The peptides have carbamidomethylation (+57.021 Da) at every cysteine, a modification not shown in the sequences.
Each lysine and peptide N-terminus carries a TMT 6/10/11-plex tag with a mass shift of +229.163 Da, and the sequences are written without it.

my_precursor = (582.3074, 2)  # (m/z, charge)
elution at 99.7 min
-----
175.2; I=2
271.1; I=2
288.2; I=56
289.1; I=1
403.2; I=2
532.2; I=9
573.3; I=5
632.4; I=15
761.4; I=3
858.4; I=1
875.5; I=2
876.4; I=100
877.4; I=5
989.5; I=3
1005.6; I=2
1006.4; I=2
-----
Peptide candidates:
1. SLSDEDLR, 99%
Modifications: only the fixed ones
Elemental formula: C45[13C]4H83N12[15N]O19
Mass error: -2.6 ppm
Share of listed intensity explained: 97%
Bond coverage: 4 of 7
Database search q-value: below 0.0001
Assignments: y1 at 175.2, y2-NH3 at 271.1, y2 at 288.2, y3 at 403.2, y4 at 532.2, parent-H2O 2+ at 573.3, b4 at 632.4, b5 at 761.4, b6-H2O at 858.4, b6 at 876.4, b6 M+1 at 877.4, b7 at 989.5

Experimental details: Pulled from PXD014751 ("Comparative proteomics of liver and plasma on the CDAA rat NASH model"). The biological source of the sample is Rattus norvegicus. The sample: strain: Han Wistar (RjHan:WI); time: 12 weeks on diet; diet: CDAA and CSAA animals mixed in one TMT plex. The proteins had been digested by trypsin. The peptide ions were fragmented by CID; the mass spectrometer was Orbitrap Fusion Lumos. Fragments were measured at unit resolution, so match them within 0.5 m/z.